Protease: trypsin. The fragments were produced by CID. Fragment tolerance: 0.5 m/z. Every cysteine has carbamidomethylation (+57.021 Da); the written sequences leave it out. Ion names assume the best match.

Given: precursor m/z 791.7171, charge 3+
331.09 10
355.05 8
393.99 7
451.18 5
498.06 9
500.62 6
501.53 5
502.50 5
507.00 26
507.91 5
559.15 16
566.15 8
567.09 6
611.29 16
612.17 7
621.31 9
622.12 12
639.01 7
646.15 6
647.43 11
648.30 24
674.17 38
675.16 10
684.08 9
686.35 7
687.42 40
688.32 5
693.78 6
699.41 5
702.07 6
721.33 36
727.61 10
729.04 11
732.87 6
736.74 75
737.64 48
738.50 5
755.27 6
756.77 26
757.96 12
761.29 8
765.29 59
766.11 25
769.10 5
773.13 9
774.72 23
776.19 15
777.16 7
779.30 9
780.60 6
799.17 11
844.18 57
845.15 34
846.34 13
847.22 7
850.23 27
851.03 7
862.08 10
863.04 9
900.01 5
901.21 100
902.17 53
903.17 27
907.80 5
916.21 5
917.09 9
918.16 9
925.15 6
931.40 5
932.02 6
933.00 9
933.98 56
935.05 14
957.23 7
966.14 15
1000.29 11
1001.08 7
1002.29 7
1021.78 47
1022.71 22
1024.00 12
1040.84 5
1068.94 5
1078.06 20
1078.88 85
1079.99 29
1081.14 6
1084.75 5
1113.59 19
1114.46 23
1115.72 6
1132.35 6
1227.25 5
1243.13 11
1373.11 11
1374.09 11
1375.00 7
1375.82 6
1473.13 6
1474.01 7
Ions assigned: 331.09 y3 | 559.15 y5 | 674.17 y6 | 844.18 y8 | 901.21 y9 | 451.18 y9++ | 1000.29 y10 | 500.62 y10++ | 566.15 y11++ | 721.33 y13++ | 756.77 y14++ | 933.98 y17++ | 507.00 b4 | 622.12 b10++ | 687.42 b11++ | 736.74 b12++ | 765.29 b13++ | 850.23 b15++ | 907.80 b16++ | 1021.78 b18++ | 1078.88 b19++ | 727.61 b12-H2O++ | 1114.46 b20++ or y11-NH3 | 507.91 b4 M+1 | 675.16 y6 M+1 | 845.15 y8 M+1 | 902.17 y9 M+1
Sequence: YDDLPEQAFYMVGGIDEVIAK
How sure: very high
Alternatives: none found
Modifications: none; Elemental formula: C108H161N23O35S; Monoisotopic mass: 2372.1246 Da; Mass error: +2.0 ppm; Share of listed intensity explained: 54%; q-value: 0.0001; Neutral mass: 2372.129 Da